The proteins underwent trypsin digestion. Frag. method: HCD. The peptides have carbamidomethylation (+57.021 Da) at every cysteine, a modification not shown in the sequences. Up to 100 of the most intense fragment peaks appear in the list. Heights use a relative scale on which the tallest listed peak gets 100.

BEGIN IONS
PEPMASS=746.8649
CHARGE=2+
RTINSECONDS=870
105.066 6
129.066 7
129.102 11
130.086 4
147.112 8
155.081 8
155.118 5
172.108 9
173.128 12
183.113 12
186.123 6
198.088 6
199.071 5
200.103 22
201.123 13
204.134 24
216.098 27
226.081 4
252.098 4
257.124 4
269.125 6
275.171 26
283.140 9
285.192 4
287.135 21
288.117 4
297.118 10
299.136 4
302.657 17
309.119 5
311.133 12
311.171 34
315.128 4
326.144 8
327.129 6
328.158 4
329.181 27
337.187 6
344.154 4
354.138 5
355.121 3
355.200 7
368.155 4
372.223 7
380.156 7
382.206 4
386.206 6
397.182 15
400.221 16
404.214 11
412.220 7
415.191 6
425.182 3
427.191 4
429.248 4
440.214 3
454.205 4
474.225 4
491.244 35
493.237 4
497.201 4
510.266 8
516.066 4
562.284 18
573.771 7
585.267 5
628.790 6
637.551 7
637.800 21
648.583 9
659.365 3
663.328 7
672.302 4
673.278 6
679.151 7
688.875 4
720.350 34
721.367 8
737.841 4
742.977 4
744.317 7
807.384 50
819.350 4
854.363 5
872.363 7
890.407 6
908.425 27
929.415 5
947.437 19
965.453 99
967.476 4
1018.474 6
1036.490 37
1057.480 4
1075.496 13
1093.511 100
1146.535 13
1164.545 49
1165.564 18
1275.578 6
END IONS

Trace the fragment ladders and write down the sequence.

Precursor: m/z 746.8649; charge: 2+; neutral mass: 1491.715 Da.

From a start of water plus a proton (19.018), the y ions read from the C-terminal end:
y1 147.112: +128.094 = K
y2 204.134: +57.022 = G
y3 275.171: +71.037 = A
y4 404.214: +129.043 = E
y5 491.244: +87.030 = S
y6 562.284: +71.040 = A
y7 663.328: +101.044 = T
y8 720.350: +57.022 = G
y9 807.384: +87.034 = S
y10 908.425: +101.041 = T
y11 965.453: +57.028 = G
y12 1036.490: +71.037 = A
y13 1093.511: +57.021 = G
y14 1164.545: +71.034 = A
Last y ion to MH+: 328.18 = a stretch of undetermined residues

The b-ion series, read from the N-terminus, with a start of 1.007 (one proton):
b2 201.123: +200.116 = a gap (could be L/I + S, or T + V, in either order)
b3 329.181: +128.058 = Q
b4 400.221: +71.040 = A

From these steps alone: <gap 200.116>QAGAGTSGTASEAGK.

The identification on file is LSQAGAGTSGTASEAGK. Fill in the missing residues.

Gap 200.116 -> LS (200.116)
Total: 1491.717 Da calculated, 1491.715 Da from the precursor.

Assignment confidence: very high, 99%
Peaks accounted for:
147.112: y1
204.134: y2
275.171: y3
404.214: y4
491.244: y5
562.284: y6
663.328: y7
720.350: y8
807.384: y9
908.425: y10
965.453: y11
1036.490: y12
1093.511: y13
1164.545: y14
201.123: b2
329.181: b3
400.221: b4
129.102: y1-H2O
130.086: y1-NH3
186.123: y2-H2O
386.206: y4-H2O
947.437: y11-H2O
1018.474: y12-H2O
1075.496: y13-H2O
1146.535: y14-H2O
573.771: y14-H2O 2+
1275.578: y15-NH3
637.800: y15-H2O 2+
183.113: b2-H2O
311.171: b3-H2O
382.206: b4-H2O
440.214: b5-NH3
510.266: b6-H2O
173.128: a2
372.223: a4
129.066: internal-AG
172.108: internal-QA-CO
198.088: internal-SQ-H2O
200.103: internal-QA
216.098: internal-SQ
257.124: internal-QAG
269.125: internal-SQA-H2O
287.135: internal-SQA
288.117: internal-ASE
328.158: internal-QAGA
344.154: internal-SQAG